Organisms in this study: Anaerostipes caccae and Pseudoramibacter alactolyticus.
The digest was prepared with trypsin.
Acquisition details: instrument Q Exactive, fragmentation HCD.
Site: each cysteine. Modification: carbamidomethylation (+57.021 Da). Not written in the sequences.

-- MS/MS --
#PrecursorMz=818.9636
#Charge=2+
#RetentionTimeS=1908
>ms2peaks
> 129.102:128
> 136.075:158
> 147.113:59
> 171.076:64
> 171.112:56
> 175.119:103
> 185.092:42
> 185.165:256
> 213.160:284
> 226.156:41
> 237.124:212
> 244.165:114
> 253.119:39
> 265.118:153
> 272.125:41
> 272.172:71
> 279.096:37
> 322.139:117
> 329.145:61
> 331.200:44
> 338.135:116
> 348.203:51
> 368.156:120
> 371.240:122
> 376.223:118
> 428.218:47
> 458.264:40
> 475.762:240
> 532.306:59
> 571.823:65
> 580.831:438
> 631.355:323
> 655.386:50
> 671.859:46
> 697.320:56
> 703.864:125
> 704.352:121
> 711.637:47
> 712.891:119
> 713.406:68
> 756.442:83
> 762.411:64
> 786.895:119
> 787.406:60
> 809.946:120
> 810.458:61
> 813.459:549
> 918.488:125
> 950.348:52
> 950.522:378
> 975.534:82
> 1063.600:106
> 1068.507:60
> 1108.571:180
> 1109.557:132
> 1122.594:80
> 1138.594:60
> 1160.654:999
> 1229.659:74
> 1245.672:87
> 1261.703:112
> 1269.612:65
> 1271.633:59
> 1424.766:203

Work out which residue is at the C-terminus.
Arginine (R)

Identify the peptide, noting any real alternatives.
IVYTPLHGTGNLPVR
ID confidence: 99%
Close rivals: -

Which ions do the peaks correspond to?
1160.654	y(11)
813.459	y(8)
580.831	y(11)^2
950.522	y(9)
631.355	y(12)^2
213.160	b(2)
185.165	a(2)
475.762	y(9)^2
237.124	internal YT-CO
1424.766	y(13)
136.075	Y immonium
265.118	internal YT
371.240	y(3)
712.891	y(13)^2
376.223	b(3)
1261.703	y(12)
1063.600	y(10)
175.119	y(1)
756.442	y(7)
571.823	y(11)-H2O^2
532.306	y(10)^2
348.203	internal PLH
655.386	y(6)

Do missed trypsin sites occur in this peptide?
Zero.

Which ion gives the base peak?
m/z 1160.654: y(11), the last 11 residues (PLHGTGNLPVR), charge 1+.

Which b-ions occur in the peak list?
b2 and b3.